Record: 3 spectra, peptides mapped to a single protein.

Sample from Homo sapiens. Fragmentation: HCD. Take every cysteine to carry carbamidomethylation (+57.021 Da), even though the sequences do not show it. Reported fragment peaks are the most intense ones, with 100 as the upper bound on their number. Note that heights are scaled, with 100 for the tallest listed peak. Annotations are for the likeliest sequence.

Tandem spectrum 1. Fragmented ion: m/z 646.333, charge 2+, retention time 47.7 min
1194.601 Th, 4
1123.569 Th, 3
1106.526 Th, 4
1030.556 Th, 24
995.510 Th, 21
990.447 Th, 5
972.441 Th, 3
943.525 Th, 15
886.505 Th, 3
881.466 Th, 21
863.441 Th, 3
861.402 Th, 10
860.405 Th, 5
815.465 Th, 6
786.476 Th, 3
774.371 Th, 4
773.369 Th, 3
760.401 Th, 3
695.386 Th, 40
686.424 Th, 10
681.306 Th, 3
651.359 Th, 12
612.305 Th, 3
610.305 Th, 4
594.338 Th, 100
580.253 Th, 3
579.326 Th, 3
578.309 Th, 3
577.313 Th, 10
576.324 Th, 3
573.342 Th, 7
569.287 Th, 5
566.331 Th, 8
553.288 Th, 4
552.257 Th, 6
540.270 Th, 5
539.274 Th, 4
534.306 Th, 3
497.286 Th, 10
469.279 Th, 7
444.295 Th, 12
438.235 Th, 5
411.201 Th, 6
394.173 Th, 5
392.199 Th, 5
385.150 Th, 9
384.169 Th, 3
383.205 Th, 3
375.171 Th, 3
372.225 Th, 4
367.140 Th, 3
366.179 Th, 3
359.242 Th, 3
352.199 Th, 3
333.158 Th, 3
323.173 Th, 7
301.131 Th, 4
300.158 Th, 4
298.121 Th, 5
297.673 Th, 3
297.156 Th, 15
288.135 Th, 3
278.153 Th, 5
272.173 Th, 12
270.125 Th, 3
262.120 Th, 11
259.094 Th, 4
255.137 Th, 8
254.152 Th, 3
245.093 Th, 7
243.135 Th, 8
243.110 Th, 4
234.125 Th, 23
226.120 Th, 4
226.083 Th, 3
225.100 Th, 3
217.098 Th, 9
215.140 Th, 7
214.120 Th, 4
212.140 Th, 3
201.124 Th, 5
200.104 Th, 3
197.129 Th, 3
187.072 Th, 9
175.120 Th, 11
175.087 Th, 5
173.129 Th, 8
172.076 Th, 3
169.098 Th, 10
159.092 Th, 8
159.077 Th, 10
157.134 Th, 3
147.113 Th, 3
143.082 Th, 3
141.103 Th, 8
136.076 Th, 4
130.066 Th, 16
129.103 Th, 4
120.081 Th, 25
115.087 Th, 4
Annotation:
- y1, 175.120
- y2, 272.173
- y4, 497.286
- y5, 594.338
- y5++, 297.673
- y6, 695.386
- y7, 881.466
- y8, 995.510
- y9, 1123.569
- y10, 1194.601
- b2, 169.098
- b3, 297.156
- b4, 411.201
- y3-NH3, 383.205
- y5-NH3, 577.313
- y9-H2O++, 553.288
- b4-NH3, 394.173
- b5-NH3, 580.253
- b6-NH3, 681.306
- a2, 141.103
- int. PPQ, 323.173
- imm. W, 159.092
First choice: PAQNWTPPQPR
Estimated confidence: very strong, 99%
Also possible: nothing close

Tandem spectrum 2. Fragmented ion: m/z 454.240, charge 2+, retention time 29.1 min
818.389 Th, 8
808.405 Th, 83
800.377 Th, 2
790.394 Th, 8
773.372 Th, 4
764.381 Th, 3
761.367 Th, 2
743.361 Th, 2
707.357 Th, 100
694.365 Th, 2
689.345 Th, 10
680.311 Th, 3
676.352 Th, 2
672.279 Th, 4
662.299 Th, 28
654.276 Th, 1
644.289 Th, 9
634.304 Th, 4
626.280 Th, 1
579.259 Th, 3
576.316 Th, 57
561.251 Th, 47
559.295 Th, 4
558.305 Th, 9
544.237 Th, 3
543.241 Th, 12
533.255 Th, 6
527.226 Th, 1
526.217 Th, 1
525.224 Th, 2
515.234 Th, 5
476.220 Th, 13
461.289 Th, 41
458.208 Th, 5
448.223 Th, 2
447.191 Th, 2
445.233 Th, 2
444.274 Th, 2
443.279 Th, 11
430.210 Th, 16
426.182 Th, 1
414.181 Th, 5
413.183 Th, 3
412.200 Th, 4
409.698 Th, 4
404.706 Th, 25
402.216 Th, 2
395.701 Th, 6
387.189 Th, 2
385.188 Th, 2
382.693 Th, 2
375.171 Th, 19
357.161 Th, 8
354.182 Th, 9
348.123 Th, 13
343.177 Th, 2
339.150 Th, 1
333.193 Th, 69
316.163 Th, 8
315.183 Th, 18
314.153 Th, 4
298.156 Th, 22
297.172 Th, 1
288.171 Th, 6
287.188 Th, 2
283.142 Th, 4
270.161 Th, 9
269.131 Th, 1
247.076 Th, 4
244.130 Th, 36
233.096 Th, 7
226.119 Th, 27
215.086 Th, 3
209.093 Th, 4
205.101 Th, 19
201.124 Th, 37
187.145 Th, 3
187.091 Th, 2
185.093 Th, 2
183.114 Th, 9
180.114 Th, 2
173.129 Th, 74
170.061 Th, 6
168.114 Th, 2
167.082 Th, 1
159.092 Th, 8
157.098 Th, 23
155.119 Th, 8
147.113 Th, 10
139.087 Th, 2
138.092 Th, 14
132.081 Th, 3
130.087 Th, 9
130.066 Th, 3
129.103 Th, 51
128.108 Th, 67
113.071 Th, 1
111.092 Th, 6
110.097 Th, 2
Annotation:
- y1, 147.113
- y2, 333.193
- y3, 461.289
- y4, 576.316
- y5, 707.357
- y5++, 354.182
- y6, 808.405
- y6++, 404.706
- b2, 201.124
- b4, 447.191
- b6, 761.367
- y1-H2O, 129.103
- y1-NH3, 130.087
- y2-H2O, 315.183
- y2-NH3, 316.163
- y3-H2O, 443.279
- y4-H2O, 558.305
- y4-NH3, 559.295
- y5-H2O, 689.345
- y6-H2O, 790.394
- y6-H2O++, 395.701
- b2-H2O, 183.114
- b3-H2O, 314.153
- b6-H2O, 743.361
- a2, 173.129
- p-H2O++, 445.233
- int. TM-CO, 205.101
- int. TM-H2O, 215.086
- int. TM, 233.096
- int. DK, 244.130
- int. MD, 247.076
- int. TMD, 348.123
- int. MDK, 375.171
- int. DKW, 430.210
- int. TMDK, 476.220
- int. MDKW, 561.251
- imm. W, 159.092
First choice: VTMDKWK
Estimated confidence: very strong, 99%
Also possible: nothing close

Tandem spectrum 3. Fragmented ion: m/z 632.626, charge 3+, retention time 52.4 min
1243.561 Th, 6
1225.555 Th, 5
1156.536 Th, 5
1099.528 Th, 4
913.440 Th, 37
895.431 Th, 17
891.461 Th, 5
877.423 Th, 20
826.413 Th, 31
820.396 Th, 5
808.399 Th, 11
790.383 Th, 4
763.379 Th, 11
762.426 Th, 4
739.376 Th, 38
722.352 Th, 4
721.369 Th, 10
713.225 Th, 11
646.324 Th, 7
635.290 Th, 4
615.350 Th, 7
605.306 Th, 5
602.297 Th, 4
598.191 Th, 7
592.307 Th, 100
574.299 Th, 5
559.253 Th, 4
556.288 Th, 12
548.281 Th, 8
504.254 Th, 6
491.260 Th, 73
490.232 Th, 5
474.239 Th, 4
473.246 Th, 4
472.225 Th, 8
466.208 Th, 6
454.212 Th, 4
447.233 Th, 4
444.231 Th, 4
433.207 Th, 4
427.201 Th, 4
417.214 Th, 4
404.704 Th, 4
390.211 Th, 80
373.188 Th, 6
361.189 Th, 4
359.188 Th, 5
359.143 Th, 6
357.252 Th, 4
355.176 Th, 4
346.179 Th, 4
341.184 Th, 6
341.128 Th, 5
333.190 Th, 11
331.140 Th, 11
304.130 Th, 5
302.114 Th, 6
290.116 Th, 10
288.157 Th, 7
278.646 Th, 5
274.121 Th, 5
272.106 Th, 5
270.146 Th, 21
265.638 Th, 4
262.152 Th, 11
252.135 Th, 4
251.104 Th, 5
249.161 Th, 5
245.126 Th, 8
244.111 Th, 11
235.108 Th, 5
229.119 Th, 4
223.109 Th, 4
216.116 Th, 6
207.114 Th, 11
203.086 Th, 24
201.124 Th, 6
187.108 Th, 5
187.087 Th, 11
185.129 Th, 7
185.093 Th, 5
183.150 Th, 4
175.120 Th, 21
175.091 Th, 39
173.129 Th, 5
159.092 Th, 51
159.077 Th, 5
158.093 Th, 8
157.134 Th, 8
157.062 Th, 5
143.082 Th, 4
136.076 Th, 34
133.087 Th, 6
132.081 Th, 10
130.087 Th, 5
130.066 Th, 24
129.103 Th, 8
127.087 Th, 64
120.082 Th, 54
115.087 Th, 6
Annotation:
- y1, 175.120
- y2, 262.152
- y3, 333.190
- y4, 390.211
- y5, 491.260
- y6, 592.307
- y7, 739.376
- y8, 826.413
- y9, 913.440
- y10, 1099.528
- y11, 1156.536
- b2, 203.086
- b3, 290.116
- b5, 490.232
- y1-NH3, 158.093
- y2-NH3, 245.126
- y4-NH3, 373.188
- y5-H2O, 473.246
- y6-H2O, 574.299
- y7-H2O, 721.369
- y7-NH3, 722.352
- y7-H2O++, 361.189
- y8-H2O, 808.399
- y8-H2O++, 404.704
- y9-H2O, 895.431
- y12-H2O, 1225.555
- b3-H2O, 272.106
- b4-H2O, 359.143
- b5-H2O, 472.225
- b6-H2O, 635.290
- a2, 175.091
- int. TG, 159.077
- int. SL-CO, 173.129
- int. SL, 201.124
- int. SF-CO, 207.114
- int. GW-CO, 216.116
- int. YS-CO, 223.109
- int. SF, 235.108
- int. GW, 244.111
- int. YS, 251.104
- int. SSL-H2O, 270.146
- int. WS, 274.121
- int. SSL, 288.157
- int. SGW, 331.140
- imm. F, 120.082
- imm. Y, 136.076
- imm. W, 159.092
First choice: AMSSLYSGWSSFTTGASR
Estimated confidence: very strong, 99%
Also possible: nothing close

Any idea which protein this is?
ADP-ribosylation factor GTPase-activating protein 1 (ARFGAP1, Q8N6T3).

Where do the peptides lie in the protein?
VTMDKWK (62-68), PAQNWTPPQPR (130-140), AMSSLYSGWSSFTTGASR (203-220).

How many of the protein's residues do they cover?
They cover 9% of the protein, 36 of its 406 residues.